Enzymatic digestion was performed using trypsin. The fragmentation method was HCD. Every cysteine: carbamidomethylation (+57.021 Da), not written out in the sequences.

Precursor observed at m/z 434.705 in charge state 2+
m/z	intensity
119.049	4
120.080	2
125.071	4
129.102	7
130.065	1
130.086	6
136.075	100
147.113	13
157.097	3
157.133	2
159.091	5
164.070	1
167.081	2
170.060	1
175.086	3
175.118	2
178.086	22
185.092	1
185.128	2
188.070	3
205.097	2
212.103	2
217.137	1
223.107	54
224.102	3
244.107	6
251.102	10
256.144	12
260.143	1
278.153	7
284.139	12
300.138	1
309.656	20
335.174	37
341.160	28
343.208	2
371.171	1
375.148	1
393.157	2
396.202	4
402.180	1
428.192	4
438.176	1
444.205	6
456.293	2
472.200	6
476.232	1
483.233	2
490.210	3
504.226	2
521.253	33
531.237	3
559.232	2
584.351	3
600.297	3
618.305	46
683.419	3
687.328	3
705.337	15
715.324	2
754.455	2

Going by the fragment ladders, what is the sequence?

The precursor at m/z 434.705 with charge 2+ has a neutral mass of 867.395 Da.

y series read C-terminus first; origin at water plus a proton (19.018):
y1 147.113: +128.095 = K
y2 278.153: +131.040 = M
y3 335.174: +57.021 = G
y4 521.253: +186.079 = W
y5 618.305: +97.052 = P
y6 705.337: +87.032 = S
Difference between MH+ and the last y ion: 163.07 = Y

Sequence matched: YSPWGMK (theoretical mass 867.395 Da).

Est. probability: 0.99
Identified fragments: 129.102 = y1-H2O | 130.086 = y1-NH3 | 136.075 = imm Y | 147.113 = y1 | 157.097 = internal-SP-CO | 159.091 = imm W | 167.081 = internal-SP-H2O | 185.092 = internal-SP | 223.107 = a2 | 244.107 = internal-WG | 251.102 = b2 | 256.144 = internal-PW-CO | 260.143 = y2-H2O | 278.153 = y2 | 284.139 = internal-PW | 309.656 = y5^2 | 335.174 = y3 | 341.160 = internal-PWG | 371.171 = internal-SPW | 375.148 = internal-WGM | 428.192 = internal-SPWG | 472.200 = internal-PWGM | 504.226 = y4-NH3 | 521.253 = y4 | 618.305 = y5 | 687.328 = y6-H2O | 705.337 = y6